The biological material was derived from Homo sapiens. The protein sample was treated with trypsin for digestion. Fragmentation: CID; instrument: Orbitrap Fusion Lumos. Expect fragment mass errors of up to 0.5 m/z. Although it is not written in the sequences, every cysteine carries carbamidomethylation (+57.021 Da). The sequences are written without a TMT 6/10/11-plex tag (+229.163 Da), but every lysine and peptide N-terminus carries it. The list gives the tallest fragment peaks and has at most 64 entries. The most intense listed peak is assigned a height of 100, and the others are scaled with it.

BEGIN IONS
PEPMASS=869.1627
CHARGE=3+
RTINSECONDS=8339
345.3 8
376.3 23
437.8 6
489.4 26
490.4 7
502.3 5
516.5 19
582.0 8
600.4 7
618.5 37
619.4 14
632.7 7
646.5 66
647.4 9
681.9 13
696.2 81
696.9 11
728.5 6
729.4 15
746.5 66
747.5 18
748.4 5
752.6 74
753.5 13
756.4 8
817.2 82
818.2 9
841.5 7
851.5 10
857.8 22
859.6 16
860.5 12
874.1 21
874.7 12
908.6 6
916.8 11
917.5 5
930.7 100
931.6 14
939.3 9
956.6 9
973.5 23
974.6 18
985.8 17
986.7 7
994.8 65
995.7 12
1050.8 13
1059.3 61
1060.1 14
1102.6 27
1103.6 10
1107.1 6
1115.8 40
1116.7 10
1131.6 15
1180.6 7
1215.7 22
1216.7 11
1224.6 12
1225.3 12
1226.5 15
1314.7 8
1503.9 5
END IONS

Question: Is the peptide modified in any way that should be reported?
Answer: The answer is no.

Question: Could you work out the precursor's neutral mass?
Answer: Neutral mass: 2604.466 Da; formula: (m/z − 1.00728) × 3.

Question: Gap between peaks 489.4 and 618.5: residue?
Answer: Peak-to-peak difference 129.1; matches glutamate (E), residue mass 129.0.

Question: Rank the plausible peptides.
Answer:
- DSKLEMEVLENLQELK | 0.99

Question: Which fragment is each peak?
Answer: 345.3 [b(1)] | 376.3 [y(1)] | 489.4 [y(2)] | 490.4 [y(2) iso1] | 516.5 [b(5)++] | 582.0 [b(6)++] | 600.4 [y(3)-H2O] | 618.5 [y(3)] | 619.4 [y(3) iso1] | 646.5 [b(7)++] | 696.2 [b(8)++] | 728.5 [y(4)-H2O] | 729.4 [y(4)-NH3] | 746.5 [y(4)] | 747.5 [y(4) iso1] | 752.6 [b(9)++] | 817.2 [b(10)++] | 841.5 [y(5)-H2O] | 859.6 [y(5)] | 874.1 [b(11)++] | 930.7 [b(12)++] | 956.6 [y(6)-NH3] | 973.5 [y(6)] | 974.6 [y(6) iso1] | 994.8 [b(13)++] | 1059.3 [b(14)++] | 1102.6 [y(7)] | 1103.6 [y(7) iso1] | 1115.8 [b(15)++] | 1131.6 [y(15)++] | 1215.7 [y(8)] | 1216.7 [y(8) iso1] | 1314.7 [y(9)] | 1503.9 [b(9)]

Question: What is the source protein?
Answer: Splicing factor YJU2 (YJU2, Q9BW85), residues 143 to 158.

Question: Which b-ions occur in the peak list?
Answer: b1, b5, b6, b7, b8, b9, b10, b11, b12, b13, b14 and b15.

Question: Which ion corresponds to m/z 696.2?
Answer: The peak at m/z 696.2 is the ion b(8)++, which here means the first 8 residues (DSKLEMEV), charge 2+.

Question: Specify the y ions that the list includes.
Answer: y1, y2, y3, y4, y5, y6, y7, y8, y9 and y15.